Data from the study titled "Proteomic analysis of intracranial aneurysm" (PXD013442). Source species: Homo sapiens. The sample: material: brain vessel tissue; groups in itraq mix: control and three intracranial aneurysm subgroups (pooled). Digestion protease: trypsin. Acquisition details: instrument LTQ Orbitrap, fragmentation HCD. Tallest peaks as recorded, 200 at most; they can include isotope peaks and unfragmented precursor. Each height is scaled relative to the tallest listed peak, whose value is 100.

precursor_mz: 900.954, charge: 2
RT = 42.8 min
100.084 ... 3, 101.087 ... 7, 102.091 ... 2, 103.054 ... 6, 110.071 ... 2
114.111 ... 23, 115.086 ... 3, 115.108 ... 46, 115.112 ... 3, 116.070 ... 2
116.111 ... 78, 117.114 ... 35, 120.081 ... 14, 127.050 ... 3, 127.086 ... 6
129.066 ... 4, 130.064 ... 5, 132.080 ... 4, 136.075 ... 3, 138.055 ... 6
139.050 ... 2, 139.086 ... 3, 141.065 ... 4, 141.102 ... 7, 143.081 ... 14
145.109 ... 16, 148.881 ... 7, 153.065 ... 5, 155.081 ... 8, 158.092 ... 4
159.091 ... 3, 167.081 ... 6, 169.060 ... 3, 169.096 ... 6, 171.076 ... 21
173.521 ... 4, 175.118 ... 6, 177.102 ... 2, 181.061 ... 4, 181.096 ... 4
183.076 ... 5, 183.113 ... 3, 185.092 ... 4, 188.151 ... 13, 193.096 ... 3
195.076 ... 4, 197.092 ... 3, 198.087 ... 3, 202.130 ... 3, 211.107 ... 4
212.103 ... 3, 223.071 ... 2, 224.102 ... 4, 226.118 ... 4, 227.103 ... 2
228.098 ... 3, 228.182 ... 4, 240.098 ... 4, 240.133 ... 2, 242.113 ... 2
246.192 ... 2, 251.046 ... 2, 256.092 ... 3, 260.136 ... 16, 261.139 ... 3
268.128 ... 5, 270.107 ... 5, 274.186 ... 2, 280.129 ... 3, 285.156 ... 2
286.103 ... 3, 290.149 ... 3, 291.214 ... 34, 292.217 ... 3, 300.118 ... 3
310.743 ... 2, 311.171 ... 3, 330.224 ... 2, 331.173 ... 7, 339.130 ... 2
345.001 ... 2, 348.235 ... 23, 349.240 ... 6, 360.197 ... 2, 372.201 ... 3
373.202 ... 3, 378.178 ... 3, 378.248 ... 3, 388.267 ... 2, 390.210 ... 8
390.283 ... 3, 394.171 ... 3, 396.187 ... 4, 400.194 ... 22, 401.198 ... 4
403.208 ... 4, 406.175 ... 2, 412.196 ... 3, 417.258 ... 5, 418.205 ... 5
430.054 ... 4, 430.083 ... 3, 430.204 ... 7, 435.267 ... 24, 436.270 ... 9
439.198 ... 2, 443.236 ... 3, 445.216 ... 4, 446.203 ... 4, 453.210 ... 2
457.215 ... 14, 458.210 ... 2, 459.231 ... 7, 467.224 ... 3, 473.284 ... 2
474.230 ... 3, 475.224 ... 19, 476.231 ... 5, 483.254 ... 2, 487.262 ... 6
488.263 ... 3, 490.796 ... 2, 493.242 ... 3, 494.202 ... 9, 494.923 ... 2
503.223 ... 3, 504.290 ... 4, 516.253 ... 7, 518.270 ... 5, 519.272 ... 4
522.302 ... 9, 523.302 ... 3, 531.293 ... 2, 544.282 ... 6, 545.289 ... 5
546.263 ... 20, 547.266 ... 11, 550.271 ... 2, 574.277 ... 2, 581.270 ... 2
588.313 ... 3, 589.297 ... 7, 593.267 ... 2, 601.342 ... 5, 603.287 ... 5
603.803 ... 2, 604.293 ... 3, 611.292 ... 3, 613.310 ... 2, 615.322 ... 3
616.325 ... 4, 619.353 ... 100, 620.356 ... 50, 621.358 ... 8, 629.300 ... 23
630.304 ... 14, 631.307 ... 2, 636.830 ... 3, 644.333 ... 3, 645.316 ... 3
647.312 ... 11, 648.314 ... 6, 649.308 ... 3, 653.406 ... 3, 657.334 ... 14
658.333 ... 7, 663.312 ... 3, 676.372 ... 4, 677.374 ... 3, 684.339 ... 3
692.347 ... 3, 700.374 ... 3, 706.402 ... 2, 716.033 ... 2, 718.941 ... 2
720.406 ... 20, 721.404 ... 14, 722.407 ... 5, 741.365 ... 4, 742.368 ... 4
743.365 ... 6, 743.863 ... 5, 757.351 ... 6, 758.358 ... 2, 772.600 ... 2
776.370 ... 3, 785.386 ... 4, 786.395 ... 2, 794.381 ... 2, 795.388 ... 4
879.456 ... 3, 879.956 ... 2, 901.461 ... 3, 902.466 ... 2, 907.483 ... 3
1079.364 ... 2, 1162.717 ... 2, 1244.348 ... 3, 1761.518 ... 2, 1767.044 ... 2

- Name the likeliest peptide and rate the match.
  {"[+144.1021]-DASGATFTWTPSSGK[+144.1021]": "99%"}

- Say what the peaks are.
  114.111 (reporter ion) | 115.108 (reporter ion) | 115.112 (reporter ion) | 116.111 (reporter ion) | 117.114 (reporter ion) | 120.081 (imm(F)) | 129.066 (int. GA) | 145.109 (intact tag) | 159.091 (imm(W)) | 167.081 (int. PS-H2O) | 185.092 (int. PS) | 260.136 (b1) | 261.139 (b1 13C) | 274.186 (y1-NH3) | 291.214 (y1) | 292.217 (y1 13C) | 330.224 (y2-H2O) | 331.173 (b2) | 348.235 (y2) | 349.240 (y2 13C) | 390.210 (a3) | 400.194 (b3-H2O) | 401.198 (b3-H2O 13C) | 417.258 (y3-H2O) | 418.205 (b3) | 435.267 (y3) | 436.270 (y3 13C) | 457.215 (b4-H2O) | 475.224 (b4) | 476.231 (b4 13C) | 504.290 (y4-H2O) | 518.270 (a5) | 522.302 (y4) | 523.302 (y4 13C) | 546.263 (b5) | 547.266 (b5 13C) | 601.342 (y5-H2O) | 619.353 (y5) | 620.356 (y5 13C) | 621.358 (y5 13C2) | 629.300 (b6-H2O) | 630.304 (b6-H2O 13C) | 631.307 (b6-H2O 13C2) | 647.312 (b6) | 648.314 (b6 13C) | 692.347 (y12^2) | 720.406 (y6) | 721.404 (y6 13C) | 722.407 (y6 13C2) | 776.370 (b7-H2O) | 794.381 (b7)

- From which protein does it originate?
  Immunoglobulin alpha-2 heavy chain (P0DOX2), residues 256 to 270; it is shared, with other genes numbering 1.